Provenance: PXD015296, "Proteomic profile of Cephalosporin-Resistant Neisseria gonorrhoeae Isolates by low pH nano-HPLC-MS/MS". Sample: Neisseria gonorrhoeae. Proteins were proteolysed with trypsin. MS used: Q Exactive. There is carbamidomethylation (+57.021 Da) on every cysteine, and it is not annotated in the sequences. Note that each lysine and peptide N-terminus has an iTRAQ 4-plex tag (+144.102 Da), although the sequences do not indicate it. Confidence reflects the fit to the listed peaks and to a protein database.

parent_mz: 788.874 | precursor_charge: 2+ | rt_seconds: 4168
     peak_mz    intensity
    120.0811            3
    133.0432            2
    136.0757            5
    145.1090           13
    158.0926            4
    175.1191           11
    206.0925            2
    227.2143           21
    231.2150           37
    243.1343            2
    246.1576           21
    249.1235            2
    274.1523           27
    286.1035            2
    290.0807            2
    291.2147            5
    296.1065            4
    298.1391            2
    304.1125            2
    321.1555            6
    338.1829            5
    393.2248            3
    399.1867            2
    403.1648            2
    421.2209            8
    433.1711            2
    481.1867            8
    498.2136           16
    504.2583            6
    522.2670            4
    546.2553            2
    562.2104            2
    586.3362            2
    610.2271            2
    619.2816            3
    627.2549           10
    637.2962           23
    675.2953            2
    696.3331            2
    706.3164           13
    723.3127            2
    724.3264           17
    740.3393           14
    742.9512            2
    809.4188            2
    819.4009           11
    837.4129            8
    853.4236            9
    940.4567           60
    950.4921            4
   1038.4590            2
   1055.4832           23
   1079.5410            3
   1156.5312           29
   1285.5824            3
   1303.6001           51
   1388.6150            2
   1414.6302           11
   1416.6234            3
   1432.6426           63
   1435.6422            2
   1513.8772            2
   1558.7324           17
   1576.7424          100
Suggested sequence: EFTDSIIECYR
Est. probability: 99%
Elemental formula: C66[13C]3H105N16[15N]O23S; Monoisotopic mass: 1575.7361 Da; Bonds covered: 10 of 10; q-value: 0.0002; Source protein: tRNA-2-methylthio-N(6)-dimethylallyladenosine synthase (miaB, Q5FAI1)
Annotation: {"120.0811": "imm F", "133.0432": "imm C(cam)", "136.0757": "imm Y", "145.1090": "cleaved tag", "158.0926": "y1-NH3", "175.1191": "y1", "243.1343": "int(IE)", "246.1576": "a1", "249.1235": "int(FT)", "274.1523": "b1", "286.1035": "int(TDS-H2O)", "290.0807": "int(EC)", "304.1125": "int(TDS)", "321.1555": "y2-NH3", "338.1829": "y2", "393.2248": "a2", "403.1648": "int(IEC)", "421.2209": "b2", "481.1867": "y3-NH3", "498.2136": "y3", "504.2583": "b3-H2O", "522.2670": "b3", "610.2271": "y4-NH3", "619.2816": "b4-H2O", "627.2549": "y4", "637.2962": "b4", "696.3331": "a5", "706.3164": "b5-H2O", "723.3127": "y5-NH3", "724.3264": "b5", "740.3393": "y5", "809.4188": "a6", "819.4009": "b6-H2O", "837.4129": "b6", "853.4236": "y6", "940.4567": "y7", "950.4921": "b7", "1038.4590": "y8-NH3", "1055.4832": "y8", "1079.5410": "b8", "1156.5312": "y9", "1285.5824": "y10-H2O", "1303.6001": "y10", "1576.7424": "precursor"}